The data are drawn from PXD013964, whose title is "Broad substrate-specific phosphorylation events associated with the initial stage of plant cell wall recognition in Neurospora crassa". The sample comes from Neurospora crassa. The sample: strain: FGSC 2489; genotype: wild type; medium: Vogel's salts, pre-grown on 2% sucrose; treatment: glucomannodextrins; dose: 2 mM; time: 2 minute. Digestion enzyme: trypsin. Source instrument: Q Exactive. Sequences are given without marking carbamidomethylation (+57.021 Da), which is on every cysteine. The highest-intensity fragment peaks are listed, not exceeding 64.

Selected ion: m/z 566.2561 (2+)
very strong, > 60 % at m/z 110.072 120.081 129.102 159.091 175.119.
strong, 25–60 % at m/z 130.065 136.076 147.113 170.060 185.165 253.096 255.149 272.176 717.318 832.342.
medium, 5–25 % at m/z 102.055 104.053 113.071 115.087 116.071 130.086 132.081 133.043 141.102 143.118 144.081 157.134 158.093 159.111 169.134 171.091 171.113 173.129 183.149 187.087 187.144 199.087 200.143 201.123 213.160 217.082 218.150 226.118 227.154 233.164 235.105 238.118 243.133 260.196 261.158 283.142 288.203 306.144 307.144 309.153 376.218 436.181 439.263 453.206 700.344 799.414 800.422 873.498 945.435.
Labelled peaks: y1 +R at 175.12, y3 +YD at 453.21, y5 +TY at 717.32, y6 +D at 832.34, y7 +L at 945.44, y1-NH3 at 158.09, y3-NH3 at 436.18, a2 at 272.18, Y immonium at 136.08, W immonium at 159.09
Peptide: WLDTYYDR, confident
Mods: none
Precursor error: -5.0 ppm
Explained intensity: 27%
Taxon: Neurospora crassa
Neutral mass: 1130.498 Da
Order not shown by the fragments: T4-Y5, Y6-D7